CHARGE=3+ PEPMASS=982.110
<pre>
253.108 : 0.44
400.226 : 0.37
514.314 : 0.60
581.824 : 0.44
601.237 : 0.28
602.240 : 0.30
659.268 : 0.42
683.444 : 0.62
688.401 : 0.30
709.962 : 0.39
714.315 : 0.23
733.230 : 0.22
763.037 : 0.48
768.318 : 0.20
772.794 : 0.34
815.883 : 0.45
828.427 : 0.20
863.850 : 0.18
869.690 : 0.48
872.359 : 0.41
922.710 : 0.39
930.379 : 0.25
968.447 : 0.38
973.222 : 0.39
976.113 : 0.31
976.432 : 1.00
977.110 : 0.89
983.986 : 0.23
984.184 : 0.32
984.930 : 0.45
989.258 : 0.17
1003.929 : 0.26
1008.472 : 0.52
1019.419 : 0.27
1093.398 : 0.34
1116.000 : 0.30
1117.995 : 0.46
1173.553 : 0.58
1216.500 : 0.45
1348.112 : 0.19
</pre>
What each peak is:
m/z 400.23: y(3)-NH3
m/z 514.31: y(4)
m/z 601.24: b(5)
m/z 602.24: b(11)^2
m/z 659.27: b(12)^2
m/z 714.32: b(6)
m/z 828.43: y(7)
m/z 863.85: b(15)-H2O^2
m/z 930.38: b(8)
m/z 976.11: prec-H2O^3
m/z 976.43: prec-NH3^3
m/z 1116.00: y(19)^2
Top hit: NHEGYLSETDGNYTYMLQAQDPNRK
Reliability: 90%
Monoisotopic mass: 2943.3093 Da; Bonds covered: 7 of 24; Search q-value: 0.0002; Protein: Head-to-tail adaptor (15, Q9B0A6); Protein positions: 72-96; Taxon: Mycobacterium phage; Measured neutral mass: 2943.308 Da; Order not fixed by the main ion series: N1-Y5, S7-E8, T9-G11, Y13-Q18, A19-D21, P22-K25

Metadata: The biological material was derived from Mycobacterium phage Bxb1. Sample details: material: purified phage particles; extract: SDS lysate, S-trap tryptic digest. The peptides come from proteins digested with trypsin. Measurements were performed with timsTOF Pro 2 as the instrument.